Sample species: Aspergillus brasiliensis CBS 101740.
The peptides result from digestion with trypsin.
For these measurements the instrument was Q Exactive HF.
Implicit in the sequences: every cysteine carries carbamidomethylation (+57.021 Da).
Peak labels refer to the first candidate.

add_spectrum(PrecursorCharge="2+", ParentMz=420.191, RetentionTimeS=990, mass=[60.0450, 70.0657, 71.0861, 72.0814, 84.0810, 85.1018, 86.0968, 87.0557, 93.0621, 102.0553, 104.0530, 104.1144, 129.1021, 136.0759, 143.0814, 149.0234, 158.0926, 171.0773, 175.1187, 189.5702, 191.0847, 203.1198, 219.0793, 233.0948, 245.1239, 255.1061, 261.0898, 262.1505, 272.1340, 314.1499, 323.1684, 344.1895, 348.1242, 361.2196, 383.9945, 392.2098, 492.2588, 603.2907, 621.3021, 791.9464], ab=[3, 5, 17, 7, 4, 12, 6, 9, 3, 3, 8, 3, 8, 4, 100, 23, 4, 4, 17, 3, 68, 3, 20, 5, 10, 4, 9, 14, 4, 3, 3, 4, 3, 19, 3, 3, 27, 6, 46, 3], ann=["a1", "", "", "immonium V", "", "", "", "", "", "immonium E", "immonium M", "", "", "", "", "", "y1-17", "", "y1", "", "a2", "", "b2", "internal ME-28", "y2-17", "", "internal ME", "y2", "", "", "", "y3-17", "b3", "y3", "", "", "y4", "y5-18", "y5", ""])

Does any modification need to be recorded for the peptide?
No modifications to list.

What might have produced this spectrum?
SMEMVSR [firm, 99%]